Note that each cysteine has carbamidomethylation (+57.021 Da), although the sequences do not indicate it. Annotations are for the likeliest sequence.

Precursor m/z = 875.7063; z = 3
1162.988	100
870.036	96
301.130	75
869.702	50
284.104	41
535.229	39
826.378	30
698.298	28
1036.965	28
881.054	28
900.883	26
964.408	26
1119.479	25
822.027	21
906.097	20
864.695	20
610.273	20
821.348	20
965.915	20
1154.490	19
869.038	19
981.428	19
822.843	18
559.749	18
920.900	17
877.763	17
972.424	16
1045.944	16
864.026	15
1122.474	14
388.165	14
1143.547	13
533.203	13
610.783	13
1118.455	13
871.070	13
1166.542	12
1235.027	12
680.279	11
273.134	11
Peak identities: 826.378 y6, 822.843 y13^2, 964.408 y15^2 +PW, 1045.944 y16^2 +Y, 1119.479 y17^2 +F, 1162.988 y18^2 +S, 821.348 y19^3 +H, 301.130 b2 +YH, 388.165 b3 +S, 535.229 b4 +F, 698.298 b5 +Y, 981.428 b7 +PW, 559.749 b8^2 +H, 610.273 b9^2 +T, 1118.455 b17^2, 533.203 y4-NH3, 1154.490 y18-NH3^2, 680.279 b5-H2O, 273.134 a2, 869.702 parent-H2O^3, 870.036 parent-NH3^3
Matches:
* YHSFYPWHTGNDYMYLCNEK, fairly confident
Modified residues: only the fixed ones
Calculated monoisotopic mass: 2624.0889 Da
Explained intensity: 64%
Bonds covered: 10 of 19
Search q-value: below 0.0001
Neutral mass: 2624.097 Da
Order taken from the database: P6-W7, G10-M14, Y15-C17, N18-K20

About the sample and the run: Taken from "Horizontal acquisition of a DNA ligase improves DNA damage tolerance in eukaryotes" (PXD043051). Sample source (organism): Adineta vaga. Enzyme: trypsin. The instrument in this experiment was timsTOF Pro.